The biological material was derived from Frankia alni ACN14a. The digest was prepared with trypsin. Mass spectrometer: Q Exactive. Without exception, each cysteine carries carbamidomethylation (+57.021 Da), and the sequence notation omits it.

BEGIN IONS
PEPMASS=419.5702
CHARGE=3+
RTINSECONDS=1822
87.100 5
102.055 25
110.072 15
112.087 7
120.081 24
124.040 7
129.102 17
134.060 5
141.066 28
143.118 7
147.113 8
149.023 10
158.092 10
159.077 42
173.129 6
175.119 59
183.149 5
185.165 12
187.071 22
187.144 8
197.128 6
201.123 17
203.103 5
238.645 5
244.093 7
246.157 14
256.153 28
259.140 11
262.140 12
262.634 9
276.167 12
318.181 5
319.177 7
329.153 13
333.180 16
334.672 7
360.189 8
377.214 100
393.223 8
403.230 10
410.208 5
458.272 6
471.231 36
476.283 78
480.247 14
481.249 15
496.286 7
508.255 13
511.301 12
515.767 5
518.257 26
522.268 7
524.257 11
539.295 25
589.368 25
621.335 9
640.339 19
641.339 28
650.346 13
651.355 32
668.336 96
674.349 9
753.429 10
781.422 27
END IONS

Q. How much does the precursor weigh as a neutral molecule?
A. A neutral mass of 1255.689 Da follows from (m/z − 1.00728) × 3.

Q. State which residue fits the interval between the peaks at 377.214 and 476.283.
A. They sit 99.069 apart, and that matches valine (V) (residue mass 99.068).

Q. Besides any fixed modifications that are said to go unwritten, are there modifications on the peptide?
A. No, nothing to report.

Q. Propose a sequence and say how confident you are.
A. GDRPLEIVTTR - very high, 99%

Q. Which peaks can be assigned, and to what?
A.
102.06 → Imm-E
112.09 → Imm-R-17
158.09 → y_1-17
173.13 → internal-VT-28
175.12 → y_1
201.12 → internal-VT
203.10 → internal-TT
238.65 → y_4^2
259.14 → y_2-17
276.17 → y_2
329.15 → b_3
334.67 → b_6^2
360.19 → y_3-17
377.21 → y_3
458.27 → y_4-18
476.28 → y_4
496.29 → internal-RPLE
511.30 → a_5
522.27 → b_5-17
539.30 → b_5
589.37 → y_5
640.34 → a_6
668.34 → b_6
753.43 → a_7
781.42 → b_7

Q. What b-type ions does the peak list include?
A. b3, b5, b6 and b7.

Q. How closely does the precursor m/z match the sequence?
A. That is an error of +0.3 ppm, since the calculated m/z is 419.5701.

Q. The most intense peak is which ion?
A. m/z 377.214 is assigned as y_3, that is, the last 3 residues (TTR), charge 1+.